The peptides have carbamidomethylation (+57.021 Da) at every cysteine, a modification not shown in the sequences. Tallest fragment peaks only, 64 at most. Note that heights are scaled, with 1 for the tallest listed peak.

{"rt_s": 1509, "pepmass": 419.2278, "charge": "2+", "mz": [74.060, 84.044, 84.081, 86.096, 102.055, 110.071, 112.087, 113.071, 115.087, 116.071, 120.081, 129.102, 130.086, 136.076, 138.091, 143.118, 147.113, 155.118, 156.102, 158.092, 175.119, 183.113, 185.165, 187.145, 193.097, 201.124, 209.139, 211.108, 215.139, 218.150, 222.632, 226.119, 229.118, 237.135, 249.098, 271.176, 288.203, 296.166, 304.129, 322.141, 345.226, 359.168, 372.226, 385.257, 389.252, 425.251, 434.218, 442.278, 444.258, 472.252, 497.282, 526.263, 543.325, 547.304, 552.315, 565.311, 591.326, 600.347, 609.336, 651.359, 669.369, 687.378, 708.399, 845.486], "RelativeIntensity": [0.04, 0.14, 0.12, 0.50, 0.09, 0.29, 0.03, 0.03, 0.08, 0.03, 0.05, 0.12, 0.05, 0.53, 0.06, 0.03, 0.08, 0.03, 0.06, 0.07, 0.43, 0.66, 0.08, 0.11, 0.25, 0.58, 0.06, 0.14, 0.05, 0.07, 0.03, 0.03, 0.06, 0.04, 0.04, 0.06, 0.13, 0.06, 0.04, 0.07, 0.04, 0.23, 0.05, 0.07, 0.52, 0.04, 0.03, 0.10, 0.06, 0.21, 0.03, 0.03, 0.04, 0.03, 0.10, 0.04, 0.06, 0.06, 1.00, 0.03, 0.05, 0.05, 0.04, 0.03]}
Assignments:
- 175.12: y1 +R
- 288.20: y2 +I
- 389.25: y3 +T
- 552.32: y4 +Y
- 609.34: y5 +G
- 708.40: y6 +V
- 229.12: b2 +EV
- 158.09: y1-NH3
- 271.18: y2-NH3
- 372.23: y3-NH3
- 591.33: y5-H2O
- 296.17: y5-H2O++
- 211.11: b2-H2O
- 102.06: a1
- 201.12: a2
- 187.15: int(TI-CO)
- 215.14: int(TI)
- 304.13: int(GYT-H2O)
- 322.14: int(GYT)
- 74.06: imm T
- 84.04: imm E-H2O
- 86.10: imm L/I
- 112.09: imm R-NH3
- 136.08: imm Y
Interpretation: EVGYTIR
Confidence in the match: very strong, 99%
PTMs: none | Share of listed intensity explained: 59% | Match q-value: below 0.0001 | Taxon: Toxoplasma gondii
Likely also present: SRDLPSGTGPLR, 3+, precursor 419.23. Ions: b3 359.17, y3 385.26, y4 442.28, b4 472.25, y5 543.33, y6 600.35, y7 687.38

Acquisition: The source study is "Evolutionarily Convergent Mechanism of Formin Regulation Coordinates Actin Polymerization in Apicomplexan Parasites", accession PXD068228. Sample: Toxoplasma gondii ME49. Sample conditions: strain: ME49; extract: in-gel tryptic digest. Protein cleavage by trypsin. Recorded on Orbitrap Eclipse.